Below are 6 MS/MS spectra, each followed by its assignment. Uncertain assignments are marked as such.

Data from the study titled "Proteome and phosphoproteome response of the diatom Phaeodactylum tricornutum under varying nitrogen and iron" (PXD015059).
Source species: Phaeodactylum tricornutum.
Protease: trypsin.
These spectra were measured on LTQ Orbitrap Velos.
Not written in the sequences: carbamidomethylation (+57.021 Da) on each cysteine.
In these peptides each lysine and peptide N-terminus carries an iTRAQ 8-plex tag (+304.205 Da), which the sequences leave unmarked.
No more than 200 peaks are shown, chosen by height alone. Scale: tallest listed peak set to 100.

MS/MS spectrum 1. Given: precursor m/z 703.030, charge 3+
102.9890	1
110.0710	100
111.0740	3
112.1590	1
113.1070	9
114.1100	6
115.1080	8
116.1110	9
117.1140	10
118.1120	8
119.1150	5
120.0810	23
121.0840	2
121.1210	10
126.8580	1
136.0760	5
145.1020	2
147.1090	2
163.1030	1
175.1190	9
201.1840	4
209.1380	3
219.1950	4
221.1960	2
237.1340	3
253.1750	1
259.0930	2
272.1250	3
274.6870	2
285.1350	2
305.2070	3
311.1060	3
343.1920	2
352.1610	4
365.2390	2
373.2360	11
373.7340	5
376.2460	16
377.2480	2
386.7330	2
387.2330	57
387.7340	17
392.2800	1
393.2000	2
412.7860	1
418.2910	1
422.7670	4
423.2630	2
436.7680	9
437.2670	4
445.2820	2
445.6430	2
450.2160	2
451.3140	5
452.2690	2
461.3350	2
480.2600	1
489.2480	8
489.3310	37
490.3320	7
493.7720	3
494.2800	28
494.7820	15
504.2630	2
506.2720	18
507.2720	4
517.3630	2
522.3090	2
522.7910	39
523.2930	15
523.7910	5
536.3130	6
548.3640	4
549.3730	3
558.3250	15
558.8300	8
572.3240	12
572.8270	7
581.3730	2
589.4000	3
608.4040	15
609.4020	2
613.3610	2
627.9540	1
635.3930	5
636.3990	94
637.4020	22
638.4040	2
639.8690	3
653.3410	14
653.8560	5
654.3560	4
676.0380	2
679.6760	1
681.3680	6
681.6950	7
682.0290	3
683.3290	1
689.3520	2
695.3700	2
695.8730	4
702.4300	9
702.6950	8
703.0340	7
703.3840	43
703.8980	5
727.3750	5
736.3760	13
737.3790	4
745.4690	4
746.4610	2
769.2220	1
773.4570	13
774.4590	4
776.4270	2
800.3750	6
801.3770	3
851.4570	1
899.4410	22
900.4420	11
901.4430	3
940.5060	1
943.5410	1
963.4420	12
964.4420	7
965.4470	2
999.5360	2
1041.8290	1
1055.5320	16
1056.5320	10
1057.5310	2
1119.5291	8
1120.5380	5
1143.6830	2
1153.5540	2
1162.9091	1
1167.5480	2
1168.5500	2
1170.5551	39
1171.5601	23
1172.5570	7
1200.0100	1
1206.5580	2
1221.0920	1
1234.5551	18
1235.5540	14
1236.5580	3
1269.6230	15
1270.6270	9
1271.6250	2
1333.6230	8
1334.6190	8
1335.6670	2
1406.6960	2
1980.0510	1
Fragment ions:
y1	175.12
y4	506.27
y5	653.34
y6	800.38
y7	963.44
y9	1119.53
y10	1234.56
y11	1333.62
b1	376.25
b2	489.33
b3	636.40
b4	773.46
b4 2+	387.23
b5 2+	436.77
b6 2+	494.28
b7 2+	522.79
b8 2+	572.32
b9 2+	653.86
b10 2+	727.38
y4-NH3	489.25
y6-CH4SO	736.38
y7-CH4SO	899.44
y9-CH4SO	1055.53
y10-CH4SO	1170.56
y11-CH4SO	1269.62
a2	461.34
a3	608.40
a4	745.47
precursor-CH4SO 3+	681.37
precursor 3+	702.70
internal HV-CO	209.14
internal HV	237.13
internal VDG	272.13
internal FH	285.14
internal YM[+15.9949]	311.11
internal HVD	352.16
immonium H	110.07
immonium Y	136.08
tag reporter	113.11
tag reporter	114.11
tag reporter	115.11
tag reporter	116.11
tag reporter	117.11
tag reporter	118.11
tag reporter	119.12
tag reporter	121.12
immonium H isotope	111.07
b1 isotope	377.25
b4 2+ isotope	387.73
b5 2+ isotope	437.27
b2 isotope	490.33
b6 2+ isotope	494.78
y4 isotope	507.27
b7 2+ isotope	523.29
b7 2+ 2nd isotope	523.79
b8 2+ isotope	572.83
a3 isotope	609.40
b3 isotope	637.40
b3 2nd isotope	638.40
b9 2+ isotope	654.36
precursor 3+ isotope	703.03
y6-CH4SO isotope	737.38
b4 isotope	774.46
y6 isotope	801.38
y7-CH4SO isotope	900.44
y7-CH4SO 2nd isotope	901.44
y7 isotope	964.44
y7 2nd isotope	965.45
y9-CH4SO isotope	1056.53
y9-CH4SO 2nd isotope	1057.53
y9 isotope	1120.54
y10-CH4SO isotope	1171.56
y10-CH4SO 2nd isotope	1172.56
y10 isotope	1235.55
y10 2nd isotope	1236.56
y11-CH4SO isotope	1270.63
y11-CH4SO 2nd isotope	1271.63
y11 isotope	1334.62
Top candidate: ALFHVDGVYM[+15.9949]FPSFR picked at isotope +1 (high)
Modified residues: oxidation on M10
Taxon: Phaeodactylum tricornutum

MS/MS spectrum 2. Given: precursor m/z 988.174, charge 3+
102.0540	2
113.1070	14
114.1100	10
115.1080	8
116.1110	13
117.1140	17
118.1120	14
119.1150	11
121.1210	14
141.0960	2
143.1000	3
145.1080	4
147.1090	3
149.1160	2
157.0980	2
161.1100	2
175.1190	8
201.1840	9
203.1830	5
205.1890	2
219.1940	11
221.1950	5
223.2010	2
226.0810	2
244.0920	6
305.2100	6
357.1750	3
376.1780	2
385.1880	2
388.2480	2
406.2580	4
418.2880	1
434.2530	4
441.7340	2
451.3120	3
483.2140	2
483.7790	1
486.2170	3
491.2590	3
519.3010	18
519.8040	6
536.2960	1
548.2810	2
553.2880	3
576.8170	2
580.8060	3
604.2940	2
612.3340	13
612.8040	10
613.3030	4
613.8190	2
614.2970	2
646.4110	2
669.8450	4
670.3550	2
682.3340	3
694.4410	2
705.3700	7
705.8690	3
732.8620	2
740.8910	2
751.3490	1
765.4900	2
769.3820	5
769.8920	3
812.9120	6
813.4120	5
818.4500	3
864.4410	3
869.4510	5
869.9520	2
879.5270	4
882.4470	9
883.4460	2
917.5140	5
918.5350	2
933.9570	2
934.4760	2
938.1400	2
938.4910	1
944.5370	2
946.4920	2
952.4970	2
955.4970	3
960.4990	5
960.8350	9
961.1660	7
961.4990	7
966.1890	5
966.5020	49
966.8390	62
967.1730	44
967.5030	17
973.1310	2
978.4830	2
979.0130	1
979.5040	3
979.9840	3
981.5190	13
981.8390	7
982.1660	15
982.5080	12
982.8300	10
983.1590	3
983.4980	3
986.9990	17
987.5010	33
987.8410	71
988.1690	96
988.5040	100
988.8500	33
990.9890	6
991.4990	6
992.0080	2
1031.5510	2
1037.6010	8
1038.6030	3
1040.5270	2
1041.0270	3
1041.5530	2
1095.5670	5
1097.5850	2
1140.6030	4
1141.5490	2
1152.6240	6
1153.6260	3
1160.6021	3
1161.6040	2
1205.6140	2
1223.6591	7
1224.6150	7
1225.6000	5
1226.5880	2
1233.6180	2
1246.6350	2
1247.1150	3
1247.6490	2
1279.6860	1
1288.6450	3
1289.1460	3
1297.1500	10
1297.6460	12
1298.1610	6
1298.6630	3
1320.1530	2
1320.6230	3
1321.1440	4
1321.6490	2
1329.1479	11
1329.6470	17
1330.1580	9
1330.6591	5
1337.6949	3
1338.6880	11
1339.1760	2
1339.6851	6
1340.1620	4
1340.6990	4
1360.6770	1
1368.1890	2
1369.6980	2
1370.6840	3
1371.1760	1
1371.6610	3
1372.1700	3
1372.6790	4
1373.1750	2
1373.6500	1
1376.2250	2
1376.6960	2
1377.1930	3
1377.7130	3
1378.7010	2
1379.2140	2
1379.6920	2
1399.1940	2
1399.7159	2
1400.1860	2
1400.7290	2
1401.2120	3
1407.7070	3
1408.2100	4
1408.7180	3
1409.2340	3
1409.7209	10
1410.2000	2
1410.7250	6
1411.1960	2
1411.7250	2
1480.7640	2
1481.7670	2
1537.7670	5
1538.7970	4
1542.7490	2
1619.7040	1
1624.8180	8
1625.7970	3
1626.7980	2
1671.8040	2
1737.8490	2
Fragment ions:
y1	175.12
y3	694.44
y4	765.49
y5	879.53
y6 2+	483.78
y7	1037.60
y7 2+	519.30
y8	1152.62
y8 2+	576.82
y9	1223.66
y9 2+	612.33
y10	1338.69
y10 2+	669.85
y11	1409.72
y11 2+	705.37
y12	1480.76
y12 2+	740.89
y13	1537.77
y14	1624.82
y14 2+	812.91
y15 2+	869.45
y16 2+	933.96
y17 2+	990.99
y18 2+	1040.53
y20 2+	1140.60
b1	406.26
b2	553.29
b3	682.33
b4	769.38
b5	882.45
b6	981.52
b7	1095.57
b8	1224.62
b9	1337.69
b4-H2O	751.35
b5-CH4SO	818.45
b5-H2O	864.44
b8-CH4SO	1160.60
b10-NH3	1407.71
precursor-CH4SO 3+	966.50
precursor-H2O 3+	981.84
precursor-NH3 3+	982.17
precursor 3+	987.84
internal NE-H2O	226.08
internal NE	244.09
internal NEL	357.18
immonium E	102.05
cleaved tag	305.21
tag reporter	113.11
tag reporter	114.11
tag reporter	115.11
tag reporter	116.11
tag reporter	117.11
tag reporter	118.11
tag reporter	119.12
tag reporter	121.12
y7 2+ isotope	519.80
y11 2+ isotope	705.87
y14 2+ isotope	813.41
y15 2+ isotope	869.95
b5 isotope	883.45
precursor-CH4SO 3+ isotope	966.84
precursor-CH4SO 3+ 2nd isotope	967.17
precursor-CH4SO 3+ 3rd isotope	967.50
precursor-NH3 3+ isotope	982.51
precursor 3+ isotope	988.17
precursor 3+ 2nd isotope	988.50
y17 2+ isotope	991.50
y17 2+ 2nd isotope	992.01
y7 isotope	1038.60
y18 2+ isotope	1041.03
y8 isotope	1153.63
b8-CH4SO isotope	1161.60
y10 isotope	1339.69
y10 2nd isotope	1340.70
b10-NH3 isotope	1408.72
y11 isotope	1410.73
y11 2nd isotope	1411.73
y12 isotope	1481.77
Top candidate: TM[+15.9949]ESLVNELSGAADADASNASKR picked at isotope +1 (high)
Modified residues: oxidation on M2
Taxon: Phaeodactylum tricornutum

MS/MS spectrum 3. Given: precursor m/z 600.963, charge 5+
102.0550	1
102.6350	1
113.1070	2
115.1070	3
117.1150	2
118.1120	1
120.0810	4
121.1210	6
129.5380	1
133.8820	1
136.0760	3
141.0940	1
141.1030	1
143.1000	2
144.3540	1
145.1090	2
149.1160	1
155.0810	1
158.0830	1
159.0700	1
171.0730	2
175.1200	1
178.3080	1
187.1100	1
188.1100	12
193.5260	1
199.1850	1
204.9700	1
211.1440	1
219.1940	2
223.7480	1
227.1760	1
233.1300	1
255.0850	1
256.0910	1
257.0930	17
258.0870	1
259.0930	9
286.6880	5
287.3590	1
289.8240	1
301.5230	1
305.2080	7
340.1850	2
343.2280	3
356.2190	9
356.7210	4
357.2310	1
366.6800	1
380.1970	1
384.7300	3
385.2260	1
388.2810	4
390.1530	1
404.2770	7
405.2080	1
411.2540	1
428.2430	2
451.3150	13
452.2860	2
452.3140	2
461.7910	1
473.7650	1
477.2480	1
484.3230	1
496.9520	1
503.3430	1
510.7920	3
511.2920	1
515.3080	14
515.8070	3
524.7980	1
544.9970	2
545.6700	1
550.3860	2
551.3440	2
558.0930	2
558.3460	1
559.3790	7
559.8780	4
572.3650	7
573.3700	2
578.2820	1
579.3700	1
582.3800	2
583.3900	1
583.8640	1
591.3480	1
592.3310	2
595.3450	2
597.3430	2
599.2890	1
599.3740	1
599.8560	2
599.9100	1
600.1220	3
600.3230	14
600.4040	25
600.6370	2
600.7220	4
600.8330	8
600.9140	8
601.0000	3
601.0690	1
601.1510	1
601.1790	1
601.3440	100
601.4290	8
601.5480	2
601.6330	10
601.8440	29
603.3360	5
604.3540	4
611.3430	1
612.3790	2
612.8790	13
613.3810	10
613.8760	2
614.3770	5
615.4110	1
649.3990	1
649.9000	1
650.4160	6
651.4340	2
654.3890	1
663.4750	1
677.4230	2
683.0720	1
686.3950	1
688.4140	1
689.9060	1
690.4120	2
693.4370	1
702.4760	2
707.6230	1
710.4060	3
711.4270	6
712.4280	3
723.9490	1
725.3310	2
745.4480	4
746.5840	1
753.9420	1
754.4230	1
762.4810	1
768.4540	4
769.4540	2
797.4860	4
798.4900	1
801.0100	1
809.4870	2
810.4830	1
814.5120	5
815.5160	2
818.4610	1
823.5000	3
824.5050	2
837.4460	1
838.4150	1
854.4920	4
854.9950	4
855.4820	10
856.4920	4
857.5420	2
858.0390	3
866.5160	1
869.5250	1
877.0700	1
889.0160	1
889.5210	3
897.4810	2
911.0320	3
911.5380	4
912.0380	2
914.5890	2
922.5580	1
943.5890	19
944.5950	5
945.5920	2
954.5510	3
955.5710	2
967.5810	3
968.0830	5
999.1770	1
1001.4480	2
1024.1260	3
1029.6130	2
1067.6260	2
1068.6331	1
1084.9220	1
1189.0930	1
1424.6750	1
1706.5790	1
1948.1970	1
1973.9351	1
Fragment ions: none made
Top candidate: no reliable match

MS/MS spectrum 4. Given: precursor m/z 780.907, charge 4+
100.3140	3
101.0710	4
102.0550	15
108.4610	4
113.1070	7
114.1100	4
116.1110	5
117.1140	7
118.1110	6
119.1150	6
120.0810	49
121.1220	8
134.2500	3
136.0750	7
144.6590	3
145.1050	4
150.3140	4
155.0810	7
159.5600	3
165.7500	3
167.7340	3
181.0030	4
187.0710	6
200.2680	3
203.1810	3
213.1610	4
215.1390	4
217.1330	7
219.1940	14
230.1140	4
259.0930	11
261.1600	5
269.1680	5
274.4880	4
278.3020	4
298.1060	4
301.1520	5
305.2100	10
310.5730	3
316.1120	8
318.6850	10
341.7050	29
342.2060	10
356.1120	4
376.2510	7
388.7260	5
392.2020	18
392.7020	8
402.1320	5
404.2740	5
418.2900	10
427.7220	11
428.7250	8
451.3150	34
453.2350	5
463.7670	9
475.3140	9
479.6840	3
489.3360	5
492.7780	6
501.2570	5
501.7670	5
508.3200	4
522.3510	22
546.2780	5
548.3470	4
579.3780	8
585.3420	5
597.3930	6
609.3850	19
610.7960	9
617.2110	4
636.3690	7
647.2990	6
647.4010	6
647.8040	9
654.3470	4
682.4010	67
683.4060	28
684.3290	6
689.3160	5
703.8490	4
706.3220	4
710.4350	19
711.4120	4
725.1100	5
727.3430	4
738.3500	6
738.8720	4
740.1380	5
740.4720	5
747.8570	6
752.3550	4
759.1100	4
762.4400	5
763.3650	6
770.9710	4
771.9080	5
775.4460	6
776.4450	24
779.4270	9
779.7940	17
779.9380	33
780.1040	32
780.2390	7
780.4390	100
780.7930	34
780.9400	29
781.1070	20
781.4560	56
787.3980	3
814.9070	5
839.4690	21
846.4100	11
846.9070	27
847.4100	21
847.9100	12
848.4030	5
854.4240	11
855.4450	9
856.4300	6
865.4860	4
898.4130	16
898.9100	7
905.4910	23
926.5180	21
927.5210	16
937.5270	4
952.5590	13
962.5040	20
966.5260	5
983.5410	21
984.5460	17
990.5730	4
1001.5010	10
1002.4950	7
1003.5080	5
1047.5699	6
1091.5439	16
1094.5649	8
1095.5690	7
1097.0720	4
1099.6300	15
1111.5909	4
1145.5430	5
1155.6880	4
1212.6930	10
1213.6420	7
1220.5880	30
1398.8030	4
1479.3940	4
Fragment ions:
y1	451.32
y2	522.35
y3	609.39
y4	710.44
y5	839.47
y6	952.56
y7	1099.63
y8	1212.69
b1	376.25
b2	475.31
b4	647.40
b5	776.45
b6	905.49
b7	962.50
b8	1091.54
b9	1220.59
y12-H2O 2+	775.45
internal EEG	316.11
immonium E	102.06
cleaved tag	305.21
tag reporter	113.11
tag reporter	114.11
tag reporter	116.11
tag reporter	117.11
tag reporter	118.11
tag reporter	119.12
tag reporter	121.12
Top candidate: AVTAEEGQ[+0.9840]EFADANGLLFLETSAK (fairly high)
Modified residues: deamidation on Q8
Taxon: Phaeodactylum tricornutum

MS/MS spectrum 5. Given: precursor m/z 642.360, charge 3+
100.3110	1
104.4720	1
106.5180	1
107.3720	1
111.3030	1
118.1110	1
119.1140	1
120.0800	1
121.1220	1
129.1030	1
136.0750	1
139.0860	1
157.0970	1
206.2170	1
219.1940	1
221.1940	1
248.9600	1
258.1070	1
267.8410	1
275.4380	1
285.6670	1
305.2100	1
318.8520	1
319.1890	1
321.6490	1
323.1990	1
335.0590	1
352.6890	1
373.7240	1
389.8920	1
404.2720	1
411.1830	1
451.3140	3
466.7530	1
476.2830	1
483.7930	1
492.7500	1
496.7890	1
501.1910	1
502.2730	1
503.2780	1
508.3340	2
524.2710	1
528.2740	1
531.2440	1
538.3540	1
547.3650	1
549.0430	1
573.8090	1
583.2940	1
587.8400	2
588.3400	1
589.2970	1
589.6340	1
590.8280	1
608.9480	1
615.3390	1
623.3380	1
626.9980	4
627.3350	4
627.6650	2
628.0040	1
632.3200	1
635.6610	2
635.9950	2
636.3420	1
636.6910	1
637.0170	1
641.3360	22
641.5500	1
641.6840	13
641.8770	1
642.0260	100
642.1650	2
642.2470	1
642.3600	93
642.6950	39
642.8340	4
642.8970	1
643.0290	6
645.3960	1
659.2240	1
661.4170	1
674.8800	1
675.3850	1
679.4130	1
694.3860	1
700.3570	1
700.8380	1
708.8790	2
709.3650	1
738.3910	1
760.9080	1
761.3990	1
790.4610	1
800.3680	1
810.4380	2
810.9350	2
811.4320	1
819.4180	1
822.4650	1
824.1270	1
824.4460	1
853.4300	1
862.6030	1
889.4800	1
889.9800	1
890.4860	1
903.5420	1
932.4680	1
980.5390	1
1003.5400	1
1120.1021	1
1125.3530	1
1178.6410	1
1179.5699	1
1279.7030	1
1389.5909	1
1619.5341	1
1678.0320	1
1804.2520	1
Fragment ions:
y1	451.31
y2	508.33
y3	645.40
y3 2+	323.20
y4 2+	373.72
y6 2+	466.75
y7	1003.54
y7 2+	502.27
y10 2+	674.88
y12 2+	760.91
b1	404.27
b4	675.39
b5	822.47
b9	1178.64
b10	1279.70
b11 2+	708.88
b6-H2O	903.54
precursor-NH3 3+	636.34
precursor 3+	642.03
internal AGE	258.11
cleaved tag	305.21
tag reporter	118.11
tag reporter	119.11
tag reporter	121.12
precursor 3+ isotope	642.36
precursor 3+ 2nd isotope	642.70
precursor 3+ 3rd isotope	643.03
Top candidate: VGDVFVAGETHGK picked at isotope +1 (high)
Modified residues: only the fixed ones
Taxon: Phaeodactylum tricornutum

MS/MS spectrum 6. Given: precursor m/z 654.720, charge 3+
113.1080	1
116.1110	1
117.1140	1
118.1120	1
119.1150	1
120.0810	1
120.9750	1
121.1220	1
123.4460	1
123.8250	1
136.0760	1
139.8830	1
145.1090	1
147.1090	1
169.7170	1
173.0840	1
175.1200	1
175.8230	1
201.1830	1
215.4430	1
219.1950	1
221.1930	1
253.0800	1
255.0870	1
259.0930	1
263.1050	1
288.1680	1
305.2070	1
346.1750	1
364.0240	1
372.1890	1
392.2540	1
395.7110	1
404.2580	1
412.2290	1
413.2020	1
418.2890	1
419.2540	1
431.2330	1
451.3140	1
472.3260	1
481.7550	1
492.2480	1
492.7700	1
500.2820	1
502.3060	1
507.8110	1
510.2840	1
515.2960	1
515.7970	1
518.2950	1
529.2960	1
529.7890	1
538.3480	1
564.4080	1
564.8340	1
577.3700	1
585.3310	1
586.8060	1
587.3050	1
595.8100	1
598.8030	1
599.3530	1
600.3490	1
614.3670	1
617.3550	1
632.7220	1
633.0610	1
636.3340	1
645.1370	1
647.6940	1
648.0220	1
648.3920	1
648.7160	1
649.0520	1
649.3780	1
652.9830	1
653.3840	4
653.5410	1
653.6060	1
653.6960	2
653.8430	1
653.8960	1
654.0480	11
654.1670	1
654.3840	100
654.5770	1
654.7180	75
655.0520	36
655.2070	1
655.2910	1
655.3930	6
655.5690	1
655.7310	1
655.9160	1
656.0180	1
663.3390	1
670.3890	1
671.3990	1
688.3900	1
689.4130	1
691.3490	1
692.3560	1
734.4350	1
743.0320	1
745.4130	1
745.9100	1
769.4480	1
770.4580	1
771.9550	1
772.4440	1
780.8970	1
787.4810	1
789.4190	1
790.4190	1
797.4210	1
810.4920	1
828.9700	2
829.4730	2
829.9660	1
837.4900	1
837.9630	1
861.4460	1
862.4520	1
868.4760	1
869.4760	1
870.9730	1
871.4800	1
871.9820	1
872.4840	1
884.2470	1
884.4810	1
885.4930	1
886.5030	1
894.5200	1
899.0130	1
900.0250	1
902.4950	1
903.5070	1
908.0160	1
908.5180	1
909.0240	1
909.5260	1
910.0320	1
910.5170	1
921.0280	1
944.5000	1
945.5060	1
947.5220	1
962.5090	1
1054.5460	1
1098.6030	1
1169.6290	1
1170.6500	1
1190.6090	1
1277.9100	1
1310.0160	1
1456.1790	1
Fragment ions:
y1	175.12
y4	472.33
y8	947.52
y10 2+	771.96
b1	419.25
b3 2+	507.81
b4 2+	564.83
b5 2+	614.37
b7 2+	745.41
b9 2+	837.49
b9-NH3 2+	828.97
precursor-H2O 3+	648.39
precursor-NH3 3+	648.72
precursor 3+	654.38
immonium Y	136.08
tag reporter	113.11
tag reporter	116.11
tag reporter	117.11
tag reporter	118.11
tag reporter	119.12
tag reporter	121.12
precursor-NH3 3+ isotope	649.05
precursor 3+ isotope	654.72
precursor 3+ 2nd isotope	655.05
b7 2+ isotope	745.91
b9-NH3 2+ isotope	829.47
Top candidate: NYKNVFDALLR picked at isotope +1 (high)
Modified residues: only the fixed ones
Taxon: Phaeodactylum tricornutum